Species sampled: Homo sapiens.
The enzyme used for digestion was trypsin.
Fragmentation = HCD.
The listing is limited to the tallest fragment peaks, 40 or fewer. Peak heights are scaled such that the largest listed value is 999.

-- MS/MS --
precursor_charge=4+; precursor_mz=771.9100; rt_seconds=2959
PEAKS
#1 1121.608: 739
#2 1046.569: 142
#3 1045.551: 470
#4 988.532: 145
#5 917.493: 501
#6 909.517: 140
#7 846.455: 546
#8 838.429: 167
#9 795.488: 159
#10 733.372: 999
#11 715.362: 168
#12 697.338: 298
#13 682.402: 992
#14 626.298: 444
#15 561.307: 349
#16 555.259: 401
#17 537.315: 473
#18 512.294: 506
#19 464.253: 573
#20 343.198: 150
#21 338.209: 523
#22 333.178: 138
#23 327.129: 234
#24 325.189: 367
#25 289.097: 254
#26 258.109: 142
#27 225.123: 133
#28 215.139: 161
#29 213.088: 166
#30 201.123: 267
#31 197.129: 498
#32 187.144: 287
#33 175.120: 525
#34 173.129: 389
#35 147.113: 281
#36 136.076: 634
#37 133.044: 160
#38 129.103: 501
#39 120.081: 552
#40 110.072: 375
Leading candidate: LTQLQELDLSNNHLETLPDNLGLSHLR at M+1 - more likely than not; LTQLQ[Deamidated]ELDLSNNHLETLPDNLGLSHLR - less likely; LTQLQELDLSNN[Deamidated]HLETLPDNLGLSHLR - less likely; LTQLQELDLSN[Deamidated]NHLETLPDNLGLSHLR - less likely
Protein match: Leucine-rich repeat and WD repeat-containing protein 1 (LRWD1, Q9UFC0)
Protein positions: 46-72
Annotated peaks, assuming the first: 682.402 [y6], 1121.608 [y10], 175.120 [y1], 512.294 [y4], 197.129 [b2-18], 110.072 [imm H], 325.189 [b3-18], 561.307 [y10(2+)], 187.144 [a2], 327.129 [internal PDN], 215.139 [b2], 795.488 [y7], 343.198 [b3]